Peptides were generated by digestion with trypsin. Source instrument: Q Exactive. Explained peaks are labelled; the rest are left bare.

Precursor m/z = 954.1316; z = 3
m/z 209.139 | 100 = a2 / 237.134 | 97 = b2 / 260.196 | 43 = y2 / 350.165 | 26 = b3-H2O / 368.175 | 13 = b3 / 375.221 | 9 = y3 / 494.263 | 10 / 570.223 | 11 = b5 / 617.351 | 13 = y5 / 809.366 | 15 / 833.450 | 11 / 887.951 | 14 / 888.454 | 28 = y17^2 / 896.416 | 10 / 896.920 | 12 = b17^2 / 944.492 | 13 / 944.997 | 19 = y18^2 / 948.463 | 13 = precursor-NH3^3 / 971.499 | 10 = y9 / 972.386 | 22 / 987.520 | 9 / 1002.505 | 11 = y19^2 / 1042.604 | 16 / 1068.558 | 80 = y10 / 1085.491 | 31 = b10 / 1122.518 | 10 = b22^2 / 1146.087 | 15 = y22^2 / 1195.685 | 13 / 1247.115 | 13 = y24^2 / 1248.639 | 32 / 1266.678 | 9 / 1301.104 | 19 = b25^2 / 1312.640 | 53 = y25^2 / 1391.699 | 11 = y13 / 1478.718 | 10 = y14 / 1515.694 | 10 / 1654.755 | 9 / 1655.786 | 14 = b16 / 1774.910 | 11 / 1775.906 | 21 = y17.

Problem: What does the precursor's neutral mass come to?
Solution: From (m/z − 1.00728) × 3 we get 2859.373 Da.

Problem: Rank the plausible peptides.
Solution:
1. HVMSDSSLDLPTVSGQ[Deamidated]HPPAADIEDLK (0.95)